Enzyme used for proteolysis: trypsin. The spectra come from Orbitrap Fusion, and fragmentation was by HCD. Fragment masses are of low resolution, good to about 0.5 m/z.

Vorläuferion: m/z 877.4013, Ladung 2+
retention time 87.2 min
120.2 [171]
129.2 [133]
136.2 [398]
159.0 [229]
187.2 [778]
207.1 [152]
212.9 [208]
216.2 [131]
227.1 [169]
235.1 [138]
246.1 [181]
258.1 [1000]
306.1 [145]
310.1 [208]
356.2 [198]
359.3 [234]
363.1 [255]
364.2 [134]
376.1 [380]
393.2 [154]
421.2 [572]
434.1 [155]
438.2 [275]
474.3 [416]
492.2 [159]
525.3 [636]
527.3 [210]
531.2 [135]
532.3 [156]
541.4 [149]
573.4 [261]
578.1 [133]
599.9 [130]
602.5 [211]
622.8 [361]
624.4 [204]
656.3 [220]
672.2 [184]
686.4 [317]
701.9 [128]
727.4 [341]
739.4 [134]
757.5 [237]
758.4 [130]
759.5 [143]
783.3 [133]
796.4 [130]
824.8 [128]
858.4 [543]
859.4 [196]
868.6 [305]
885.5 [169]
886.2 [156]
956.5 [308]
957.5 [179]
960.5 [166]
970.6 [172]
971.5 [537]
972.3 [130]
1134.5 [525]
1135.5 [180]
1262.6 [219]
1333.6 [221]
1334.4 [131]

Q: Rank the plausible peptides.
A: DAAYAQYLMAMSQYK (very high, 99%)

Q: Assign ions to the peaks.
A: y1-H2O at 129.2, imm Y at 136.2, b2 at 187.2, b3 at 258.1, y2 at 310.1, a4 at 393.2, b4 at 421.2, y3 at 438.2, b5-H2O at 474.3, b5 at 492.2, y4 at 525.3, y5 at 656.3, y6 at 727.4, b7 at 783.3, y7 at 858.4, y7 iso1 at 859.4, parent-H2O²⁺ at 868.6, y8 at 971.5, y8 iso1 at 972.3, y9 at 1134.5, y9 iso1 at 1135.5, y10 at 1262.6, y11 at 1333.6